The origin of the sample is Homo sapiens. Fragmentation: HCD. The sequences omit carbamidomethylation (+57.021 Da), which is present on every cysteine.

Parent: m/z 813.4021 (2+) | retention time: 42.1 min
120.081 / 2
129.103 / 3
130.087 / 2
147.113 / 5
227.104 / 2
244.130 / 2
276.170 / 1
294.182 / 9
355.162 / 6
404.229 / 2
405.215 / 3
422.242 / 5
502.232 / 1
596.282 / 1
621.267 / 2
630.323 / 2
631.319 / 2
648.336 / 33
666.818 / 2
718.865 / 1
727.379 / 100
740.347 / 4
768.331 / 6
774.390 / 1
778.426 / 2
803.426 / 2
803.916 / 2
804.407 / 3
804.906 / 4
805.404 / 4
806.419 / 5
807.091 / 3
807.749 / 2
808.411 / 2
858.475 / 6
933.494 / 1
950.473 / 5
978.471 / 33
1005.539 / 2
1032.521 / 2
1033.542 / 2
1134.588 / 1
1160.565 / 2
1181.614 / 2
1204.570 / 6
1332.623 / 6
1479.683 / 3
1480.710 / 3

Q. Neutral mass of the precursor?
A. The calculation (m/z − 1.00728) × 2 returns 1624.790 Da.

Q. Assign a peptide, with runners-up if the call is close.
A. GDYREFPIPEQFK, near certain

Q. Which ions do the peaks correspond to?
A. y1+ at 147.11, y2+ at 294.18, y3+ at 422.24, y5+ at 648.34, y7+ at 858.48, y8+ at 1005.54, y9+ at 1134.59, y11++ at 727.38, b5+ at 621.27, b6+ at 768.33, b8+ at 978.47, b10+ at 1204.57, b11+ at 1332.62, b11++ at 666.82, b12+ at 1479.68, b12++ at 740.35, y1-H2O+ at 129.10, y1-NH3+ at 130.09, y2-H2O+ at 276.17, y3-H2O+ at 404.23, y3-NH3+ at 405.22, y5-H2O+ at 630.32, y11-NH3++ at 718.87, a8+ at 950.47, precursor-H2O++ at 804.41, int(PE) at 227.10, int(PEQ) at 355.16, int(PEQF) at 502.23, int(YREF) at 596.28, immonium F at 120.08, precursor-H2O++ isotope at 804.91, precursor-H2O++ 2nd isotope at 805.40

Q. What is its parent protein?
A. Adenylyl cyclase-associated protein 2 (CAP2, P40123), residues 448 to 460.

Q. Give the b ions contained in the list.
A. b5, b6, b8, b10, b11 and b12.

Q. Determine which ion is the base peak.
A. It is y11++ at m/z 727.379: the last 11 residues (YREFPIPEQFK), charge 2+.

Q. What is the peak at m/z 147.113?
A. The identity of the m/z 147.113 peak is y1+: the last residue (K), charge 1+.